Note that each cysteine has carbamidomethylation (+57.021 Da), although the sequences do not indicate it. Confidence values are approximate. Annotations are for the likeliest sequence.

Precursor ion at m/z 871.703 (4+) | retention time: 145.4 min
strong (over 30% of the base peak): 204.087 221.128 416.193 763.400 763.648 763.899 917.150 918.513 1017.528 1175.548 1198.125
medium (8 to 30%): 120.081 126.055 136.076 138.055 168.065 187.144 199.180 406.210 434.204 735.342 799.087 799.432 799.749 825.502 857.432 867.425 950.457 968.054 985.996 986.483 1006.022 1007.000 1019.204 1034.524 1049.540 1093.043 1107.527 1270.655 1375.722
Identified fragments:
mz,ion
867.425,y9+
1006.022,y20++
1049.540,y21++ +S
1093.043,y22++ +S
1198.125,y24++ +PL
799.087,y24+++
917.150,y28+++
1017.528,y31+++ +PGF
434.204,b5+
735.342,b8+ +PGF
416.193,b5-H2O+
221.128,a2+
406.210,a5+
120.081,Imm-F
Candidate peptides:
1) TFGGAPGFPLGSPLSSPVFPRAGFGSKGSSSSVTSR - 0.60
Observed mass: 3482.783 Da

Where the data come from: Sample from Homo sapiens. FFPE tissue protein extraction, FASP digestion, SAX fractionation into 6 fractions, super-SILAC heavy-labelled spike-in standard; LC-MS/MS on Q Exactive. Conditions of this sample: material: prostate tissue, FFPE radical prostatectomy; extract: whole cell protein extract, FASP digest; method: super-SILAC spike-in, SAX fractionation, Q Exactive. Enzyme: trypsin. Ions fragmented via HCD.